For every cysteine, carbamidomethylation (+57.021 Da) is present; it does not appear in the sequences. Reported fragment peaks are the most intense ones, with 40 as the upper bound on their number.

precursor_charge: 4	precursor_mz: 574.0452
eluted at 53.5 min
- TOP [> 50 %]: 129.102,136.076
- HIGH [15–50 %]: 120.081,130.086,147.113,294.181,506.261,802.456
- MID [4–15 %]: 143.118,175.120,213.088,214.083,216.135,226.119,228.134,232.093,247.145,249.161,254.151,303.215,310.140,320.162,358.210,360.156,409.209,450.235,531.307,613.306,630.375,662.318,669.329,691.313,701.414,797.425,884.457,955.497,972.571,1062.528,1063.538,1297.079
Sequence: YKDKPPDFAYLASKYPDFK
Match probability: 0.99
Mods: none
Precursor mass error: +2.2 ppm
Explained intensity: 71%
Bonds covered: 10 of 18
Protein match: RNA N(6)-adenosine-methyltransferase METTL16 (METTL16, Q86W50)
Protein positions: 13-31
Protein's organism: Homo sapiens
Neutral mass: 2292.152 Da
Peaks accounted for: 120.081 = imm(F), 129.102 = y1-H2O, 130.086 = y1-NH3, 136.076 = imm(Y), 147.113 = y1, 213.088 = PD internal, 216.135 = SK internal, 294.181 = y2, 310.140 = PPD internal, 360.156 = PDF internal, 409.209 = y3, 450.235 = ASKY internal, 506.261 = y4, 613.306 = b10²⁺, 669.329 = y5, 691.313 = PPDFAY internal, 797.425 = y6, 884.457 = y7, 955.497 = y8, 1062.528 = b9, 1063.538 = b9 13C

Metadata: The sample material stems from Homo sapiens. Sample conditions: clinical group: histologically normal; time: fetal; material: ovary; extract: basic reversed-phase peptide fractionation; method: basic reversed-phase fractionation, LTQ Orbitrap Elite; fraction: 18. The enzyme used for digestion was trypsin. Precursors were fragmented using HCD.